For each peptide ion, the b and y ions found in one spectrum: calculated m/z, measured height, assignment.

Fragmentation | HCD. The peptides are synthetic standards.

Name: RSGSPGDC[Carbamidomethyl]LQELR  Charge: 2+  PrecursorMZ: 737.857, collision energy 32
175.119 52 y1
244.140 4 b2
288.203 98 y2
301.162 2 b3
329.151 4 b7++
388.194 22 b4
409.167 3 b8++
417.246 4 y3
465.709 6 b9++
529.738 5 b10++
542.268 4 b6
544.264 13 y9++
545.304 5 y4
587.780 2 y10++
594.259 9 b11++
657.295 100 b7
817.326 16 b8
818.419 93 y6
930.410 14 b9
933.446 3 y7
990.467 4 y8
1058.468 18 b10
1087.520 25 y9
1174.552 5 y10
1187.511 69 b11
1231.574 10 y11
1300.595 17 b12
1318.606 24 y12

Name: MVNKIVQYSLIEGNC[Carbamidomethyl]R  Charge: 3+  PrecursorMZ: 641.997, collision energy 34
175.119 28 y1
231.116 14 b2
335.150 3 y2
345.159 4 b3
407.236 4 b7++
449.193 7 y3
473.254 5 b4
488.768 4 b8++
506.214 79 y4
532.284 4 b9++
586.338 12 b5
635.257 100 y5
685.407 12 b6
748.341 73 y6
813.465 16 b7
861.425 28 y7
948.457 22 y8
976.528 5 b8
1063.560 6 b9
1111.520 9 y9
1176.645 5 b10
1338.647 4 y11

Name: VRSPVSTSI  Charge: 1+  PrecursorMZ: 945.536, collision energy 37
219.134 29 y2
256.177 100 b2
343.209 76 b3
407.214 7 y4
539.330 15 b5
603.335 37 y6
626.362 15 b6
690.367 20 y7
727.410 15 b7
814.442 54 b8
846.468 12 y8

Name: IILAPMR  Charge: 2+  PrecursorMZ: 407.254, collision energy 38
175.119 85 y1
227.175 22 b2
403.212 29 y3
474.249 33 y4
587.333 100 y5
700.417 12 y6

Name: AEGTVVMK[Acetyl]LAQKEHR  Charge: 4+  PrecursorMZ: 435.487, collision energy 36
175.119 42 y1
201.087 39 b2
258.108 12 b3
285.161 2 y4++
312.178 66 y2
349.191 2 y5++
359.156 10 b4
384.709 21 y6++
441.220 23 y3
458.225 3 b5
486.265 3 b9++
526.304 47 y8++
557.293 2 b6
569.315 38 y4
591.824 59 y9++
641.358 26 y10++
690.893 5 y11++
697.374 33 y5
768.411 100 y6
881.495 80 y7
1051.601 19 y8
1182.641 3 y9